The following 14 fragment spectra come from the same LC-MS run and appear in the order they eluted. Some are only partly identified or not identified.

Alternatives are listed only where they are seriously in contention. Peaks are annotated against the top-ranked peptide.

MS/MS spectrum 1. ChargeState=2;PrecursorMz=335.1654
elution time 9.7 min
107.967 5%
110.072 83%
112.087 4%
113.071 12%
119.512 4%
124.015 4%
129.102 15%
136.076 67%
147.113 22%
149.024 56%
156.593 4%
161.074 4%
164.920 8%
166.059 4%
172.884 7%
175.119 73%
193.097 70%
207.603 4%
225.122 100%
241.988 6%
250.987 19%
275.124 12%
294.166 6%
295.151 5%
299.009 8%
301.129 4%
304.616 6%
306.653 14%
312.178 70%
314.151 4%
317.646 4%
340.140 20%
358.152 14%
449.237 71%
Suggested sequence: unassigned

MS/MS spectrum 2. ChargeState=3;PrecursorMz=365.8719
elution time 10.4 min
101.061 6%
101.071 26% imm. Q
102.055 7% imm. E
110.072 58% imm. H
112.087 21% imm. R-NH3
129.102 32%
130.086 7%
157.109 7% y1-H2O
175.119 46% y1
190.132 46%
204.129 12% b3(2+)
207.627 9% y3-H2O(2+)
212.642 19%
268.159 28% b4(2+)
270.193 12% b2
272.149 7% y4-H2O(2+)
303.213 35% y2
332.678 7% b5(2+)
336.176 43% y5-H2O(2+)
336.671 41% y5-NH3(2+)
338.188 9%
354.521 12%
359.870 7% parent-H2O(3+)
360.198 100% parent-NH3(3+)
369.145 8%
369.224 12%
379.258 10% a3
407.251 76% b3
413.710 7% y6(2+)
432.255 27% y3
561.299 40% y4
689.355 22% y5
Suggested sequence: RIHQEEKR
ID confidence: 0.99
Not ruled out: none
Precursor mass error: -0.6 ppm
Protein match: Septin-8 (Septin8, Q8CHH9)
Stretches of unproven order: R1-I2

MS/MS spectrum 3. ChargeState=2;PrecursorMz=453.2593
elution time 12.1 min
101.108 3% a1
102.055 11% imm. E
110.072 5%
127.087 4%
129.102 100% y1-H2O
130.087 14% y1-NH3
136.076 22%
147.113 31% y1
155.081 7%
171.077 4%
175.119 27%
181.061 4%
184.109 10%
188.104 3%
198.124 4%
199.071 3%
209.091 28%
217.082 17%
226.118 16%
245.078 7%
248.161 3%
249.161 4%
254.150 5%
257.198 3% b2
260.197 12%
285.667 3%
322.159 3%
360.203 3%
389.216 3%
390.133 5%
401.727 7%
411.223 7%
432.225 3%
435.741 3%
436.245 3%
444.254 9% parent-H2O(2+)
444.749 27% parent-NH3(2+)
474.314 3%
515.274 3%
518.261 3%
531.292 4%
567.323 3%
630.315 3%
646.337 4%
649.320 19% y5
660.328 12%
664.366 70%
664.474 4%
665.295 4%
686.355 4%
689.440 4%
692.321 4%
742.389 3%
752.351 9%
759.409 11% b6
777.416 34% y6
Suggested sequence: KKPEFEK
ID confidence: 0.35
Not ruled out: KKEEMLK - 0.25

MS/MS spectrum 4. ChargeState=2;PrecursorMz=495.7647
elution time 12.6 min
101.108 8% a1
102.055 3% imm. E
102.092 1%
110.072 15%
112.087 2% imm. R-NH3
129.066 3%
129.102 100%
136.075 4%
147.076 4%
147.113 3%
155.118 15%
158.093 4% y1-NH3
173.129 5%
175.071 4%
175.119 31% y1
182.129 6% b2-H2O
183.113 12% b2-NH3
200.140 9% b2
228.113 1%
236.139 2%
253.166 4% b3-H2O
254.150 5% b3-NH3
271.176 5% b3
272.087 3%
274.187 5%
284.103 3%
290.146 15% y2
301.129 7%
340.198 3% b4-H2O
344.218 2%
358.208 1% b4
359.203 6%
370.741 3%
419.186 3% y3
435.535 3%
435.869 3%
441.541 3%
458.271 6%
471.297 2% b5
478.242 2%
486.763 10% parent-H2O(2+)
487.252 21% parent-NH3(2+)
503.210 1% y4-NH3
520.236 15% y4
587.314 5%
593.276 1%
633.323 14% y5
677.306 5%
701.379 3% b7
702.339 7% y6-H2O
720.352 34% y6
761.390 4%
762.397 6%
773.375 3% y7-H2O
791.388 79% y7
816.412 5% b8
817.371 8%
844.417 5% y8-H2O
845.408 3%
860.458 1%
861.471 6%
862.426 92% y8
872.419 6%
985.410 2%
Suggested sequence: KAASLTEDR
ID confidence: 0.99
Not ruled out: none
Precursor mass error: +0.7 ppm
Protein match: Eukaryotic translation initiation factor 4 gamma 1 (Eif4g1, Q6NZJ6)
Stretches of unproven order: none

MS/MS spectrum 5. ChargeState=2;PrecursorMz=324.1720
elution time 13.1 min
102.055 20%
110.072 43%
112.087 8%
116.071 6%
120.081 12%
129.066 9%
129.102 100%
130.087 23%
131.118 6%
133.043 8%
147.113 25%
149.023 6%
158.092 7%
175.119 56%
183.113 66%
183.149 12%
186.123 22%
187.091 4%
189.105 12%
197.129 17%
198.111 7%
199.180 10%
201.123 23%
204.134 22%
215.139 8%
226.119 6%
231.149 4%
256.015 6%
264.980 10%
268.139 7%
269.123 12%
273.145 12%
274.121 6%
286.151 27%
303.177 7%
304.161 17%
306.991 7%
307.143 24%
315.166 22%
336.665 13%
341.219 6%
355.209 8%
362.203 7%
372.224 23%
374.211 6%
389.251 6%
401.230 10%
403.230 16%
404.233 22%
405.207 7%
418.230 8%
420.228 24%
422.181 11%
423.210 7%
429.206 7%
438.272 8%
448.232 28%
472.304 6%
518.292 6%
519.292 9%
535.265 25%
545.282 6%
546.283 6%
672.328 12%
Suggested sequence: unidentified

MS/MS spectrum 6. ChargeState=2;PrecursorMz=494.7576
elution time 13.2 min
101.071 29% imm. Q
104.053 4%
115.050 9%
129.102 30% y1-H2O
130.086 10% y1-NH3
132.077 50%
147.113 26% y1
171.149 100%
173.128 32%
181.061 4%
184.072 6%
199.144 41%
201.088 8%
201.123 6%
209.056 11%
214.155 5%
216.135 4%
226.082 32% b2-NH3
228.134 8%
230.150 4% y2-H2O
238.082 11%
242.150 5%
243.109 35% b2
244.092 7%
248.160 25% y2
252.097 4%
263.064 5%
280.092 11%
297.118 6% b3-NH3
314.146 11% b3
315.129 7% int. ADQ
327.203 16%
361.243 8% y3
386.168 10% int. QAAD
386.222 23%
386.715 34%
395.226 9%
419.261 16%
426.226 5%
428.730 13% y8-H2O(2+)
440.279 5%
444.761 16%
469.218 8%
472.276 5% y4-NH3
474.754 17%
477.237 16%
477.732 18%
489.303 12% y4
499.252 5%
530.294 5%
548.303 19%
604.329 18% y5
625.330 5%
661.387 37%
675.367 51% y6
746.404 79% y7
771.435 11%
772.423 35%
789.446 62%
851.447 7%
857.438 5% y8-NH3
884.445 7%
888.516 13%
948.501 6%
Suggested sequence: NQAADQITK
ID confidence: 0.99
Not ruled out: none
Precursor mass error: +2.1 ppm
Protein match: Succinate--CoA ligase [GDP-forming] subunit beta, mitochondrial (Suclg2, Q9Z2I8)
Stretches of unproven order: N1-Q2
Another precursor seems to contribute: VVQLEGSKK, charge 2, m/z 494.30; its peaks: 199.14 = b2, 327.20 = b3, 419.26 = y4, 548.30 = y5, 661.39 = y6, 789.45 = y7, 888.52 = y8

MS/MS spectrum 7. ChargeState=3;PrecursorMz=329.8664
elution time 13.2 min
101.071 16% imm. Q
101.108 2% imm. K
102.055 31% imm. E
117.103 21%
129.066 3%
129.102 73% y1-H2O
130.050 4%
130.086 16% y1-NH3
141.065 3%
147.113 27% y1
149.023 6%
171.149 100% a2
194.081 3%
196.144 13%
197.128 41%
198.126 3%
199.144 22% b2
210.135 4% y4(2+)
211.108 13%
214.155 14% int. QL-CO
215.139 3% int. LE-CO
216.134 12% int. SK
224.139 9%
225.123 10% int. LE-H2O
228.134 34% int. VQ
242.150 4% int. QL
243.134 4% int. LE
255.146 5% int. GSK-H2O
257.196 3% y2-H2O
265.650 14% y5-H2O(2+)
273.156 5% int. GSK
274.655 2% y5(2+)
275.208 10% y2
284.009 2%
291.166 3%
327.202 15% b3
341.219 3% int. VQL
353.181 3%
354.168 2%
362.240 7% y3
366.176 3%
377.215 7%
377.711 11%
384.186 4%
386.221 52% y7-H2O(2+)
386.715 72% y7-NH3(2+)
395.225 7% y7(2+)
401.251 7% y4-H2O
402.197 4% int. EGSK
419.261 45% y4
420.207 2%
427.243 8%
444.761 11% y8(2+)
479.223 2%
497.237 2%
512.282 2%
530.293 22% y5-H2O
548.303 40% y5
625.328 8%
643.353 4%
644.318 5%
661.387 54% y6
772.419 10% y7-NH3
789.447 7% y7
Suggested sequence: VVQLEGSKK
ID confidence: 0.99
Not ruled out: none
Precursor mass error: +1.3 ppm
Protein match: 6-phosphogluconate dehydrogenase, decarboxylating (Pgd, Q9DCD0)
Stretches of unproven order: none

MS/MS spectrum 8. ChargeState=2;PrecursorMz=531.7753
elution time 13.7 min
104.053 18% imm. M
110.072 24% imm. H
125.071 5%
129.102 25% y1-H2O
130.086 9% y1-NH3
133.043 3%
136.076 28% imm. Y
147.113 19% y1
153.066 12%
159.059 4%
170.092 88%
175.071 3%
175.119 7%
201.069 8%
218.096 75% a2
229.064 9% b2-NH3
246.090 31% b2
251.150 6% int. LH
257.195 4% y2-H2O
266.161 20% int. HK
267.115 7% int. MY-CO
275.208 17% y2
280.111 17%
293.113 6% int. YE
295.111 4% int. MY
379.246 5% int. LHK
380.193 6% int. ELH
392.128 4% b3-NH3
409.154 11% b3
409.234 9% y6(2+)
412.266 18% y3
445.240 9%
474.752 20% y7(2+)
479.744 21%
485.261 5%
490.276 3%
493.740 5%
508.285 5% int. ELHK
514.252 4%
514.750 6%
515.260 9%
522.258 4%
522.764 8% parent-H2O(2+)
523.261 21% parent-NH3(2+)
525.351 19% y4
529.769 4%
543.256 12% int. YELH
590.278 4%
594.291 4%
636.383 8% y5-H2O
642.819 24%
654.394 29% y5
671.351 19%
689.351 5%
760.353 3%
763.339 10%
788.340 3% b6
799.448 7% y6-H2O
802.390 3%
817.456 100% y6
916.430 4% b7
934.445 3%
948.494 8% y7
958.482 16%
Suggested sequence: NMYELHKK
ID confidence: 0.99
Not ruled out: none
Precursor mass error: +3.1 ppm
Protein match: Eukaryotic translation initiation factor 3 subunit F (Eif3f, Q9DCH4)
Stretches of unproven order: none

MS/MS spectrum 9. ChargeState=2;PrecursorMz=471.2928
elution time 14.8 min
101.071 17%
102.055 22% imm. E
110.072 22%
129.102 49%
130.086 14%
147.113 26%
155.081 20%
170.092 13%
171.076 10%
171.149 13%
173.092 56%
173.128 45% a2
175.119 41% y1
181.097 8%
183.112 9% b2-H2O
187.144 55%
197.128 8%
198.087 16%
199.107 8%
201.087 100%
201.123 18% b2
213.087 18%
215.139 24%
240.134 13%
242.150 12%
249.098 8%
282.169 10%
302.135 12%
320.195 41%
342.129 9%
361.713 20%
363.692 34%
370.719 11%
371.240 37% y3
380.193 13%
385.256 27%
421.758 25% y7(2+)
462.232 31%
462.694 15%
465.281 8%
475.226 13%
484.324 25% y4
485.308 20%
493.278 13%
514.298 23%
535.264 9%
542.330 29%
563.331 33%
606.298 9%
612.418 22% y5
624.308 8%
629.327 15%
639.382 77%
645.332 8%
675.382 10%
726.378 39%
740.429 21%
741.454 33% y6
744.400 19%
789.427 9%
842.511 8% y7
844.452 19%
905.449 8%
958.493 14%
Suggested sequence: VTEKIPVR
ID confidence: 0.95
Not ruled out: none
Precursor mass error: +0.5 ppm
Protein match: Heterogeneous nuclear ribonucleoprotein U (Hnrnpu, Q8VEK3)
Stretches of unproven order: P6-V7

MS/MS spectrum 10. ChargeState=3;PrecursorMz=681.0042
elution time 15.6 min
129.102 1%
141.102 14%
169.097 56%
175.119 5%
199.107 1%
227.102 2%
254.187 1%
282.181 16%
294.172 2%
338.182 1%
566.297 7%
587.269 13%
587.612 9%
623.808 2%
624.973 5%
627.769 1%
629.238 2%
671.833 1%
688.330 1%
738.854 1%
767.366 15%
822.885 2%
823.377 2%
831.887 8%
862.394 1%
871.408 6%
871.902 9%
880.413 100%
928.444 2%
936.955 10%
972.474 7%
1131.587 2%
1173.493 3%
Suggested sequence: no reliable match

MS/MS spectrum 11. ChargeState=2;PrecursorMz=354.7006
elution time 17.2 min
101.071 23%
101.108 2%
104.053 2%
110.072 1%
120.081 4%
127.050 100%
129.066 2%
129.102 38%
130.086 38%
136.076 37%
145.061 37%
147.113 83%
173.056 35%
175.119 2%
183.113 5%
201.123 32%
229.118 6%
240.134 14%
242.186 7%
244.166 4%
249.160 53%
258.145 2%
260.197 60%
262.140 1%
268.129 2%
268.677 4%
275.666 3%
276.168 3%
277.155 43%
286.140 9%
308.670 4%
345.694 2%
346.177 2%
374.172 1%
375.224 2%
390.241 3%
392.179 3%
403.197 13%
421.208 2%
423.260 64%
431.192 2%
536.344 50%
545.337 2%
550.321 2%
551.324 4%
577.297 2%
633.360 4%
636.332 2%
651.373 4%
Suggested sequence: no confident match

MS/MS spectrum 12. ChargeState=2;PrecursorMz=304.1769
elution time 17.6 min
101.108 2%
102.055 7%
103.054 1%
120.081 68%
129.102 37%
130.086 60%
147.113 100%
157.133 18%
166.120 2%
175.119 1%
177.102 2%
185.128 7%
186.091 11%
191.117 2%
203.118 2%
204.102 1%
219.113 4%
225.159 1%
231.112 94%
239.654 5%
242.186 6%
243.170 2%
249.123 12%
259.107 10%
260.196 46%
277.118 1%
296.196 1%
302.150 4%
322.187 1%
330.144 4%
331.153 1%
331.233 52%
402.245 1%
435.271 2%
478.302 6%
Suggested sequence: no confident match

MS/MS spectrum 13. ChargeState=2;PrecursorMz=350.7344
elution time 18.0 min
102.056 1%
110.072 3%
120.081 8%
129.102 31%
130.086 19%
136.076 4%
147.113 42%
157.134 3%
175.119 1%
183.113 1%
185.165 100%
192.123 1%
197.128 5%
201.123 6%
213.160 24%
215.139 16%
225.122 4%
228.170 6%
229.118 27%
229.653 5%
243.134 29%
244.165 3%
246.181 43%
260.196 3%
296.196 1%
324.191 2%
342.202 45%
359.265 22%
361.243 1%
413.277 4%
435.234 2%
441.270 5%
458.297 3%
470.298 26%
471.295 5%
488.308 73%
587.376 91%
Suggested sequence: unidentified

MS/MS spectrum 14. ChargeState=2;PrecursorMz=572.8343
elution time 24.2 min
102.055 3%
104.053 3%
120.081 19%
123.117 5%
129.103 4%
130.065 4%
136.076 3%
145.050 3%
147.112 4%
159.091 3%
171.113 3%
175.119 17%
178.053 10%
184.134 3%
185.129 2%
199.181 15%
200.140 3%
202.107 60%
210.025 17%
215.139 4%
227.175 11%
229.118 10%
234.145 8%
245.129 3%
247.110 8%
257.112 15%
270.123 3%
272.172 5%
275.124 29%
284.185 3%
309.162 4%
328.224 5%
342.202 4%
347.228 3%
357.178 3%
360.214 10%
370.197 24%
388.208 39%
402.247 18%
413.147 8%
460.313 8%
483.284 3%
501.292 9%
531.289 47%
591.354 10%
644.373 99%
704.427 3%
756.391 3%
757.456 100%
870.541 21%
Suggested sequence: not identified

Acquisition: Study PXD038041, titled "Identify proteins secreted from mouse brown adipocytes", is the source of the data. The biological material was derived from Mus musculus. Serum-free conditioned medium (24 h) concentrated with 3-kDa filter; 10 µg SDS-PAGE, <40 kDa region cut into ten bands, in-gel trypsin digestion; nanoLC-MS/MS on Q Exactive, data-dependent top-15. Experimental condition: strain: immortalized brown preadipocytes; material: conditioned medium of differentiated brown adipocytes; medium: serum-free medium, 24 h; extract: 3-kDa concentrated secreted proteins, in-gel tryptic digest. Digestion protease: trypsin. Instrument of acquisition: Q Exactive.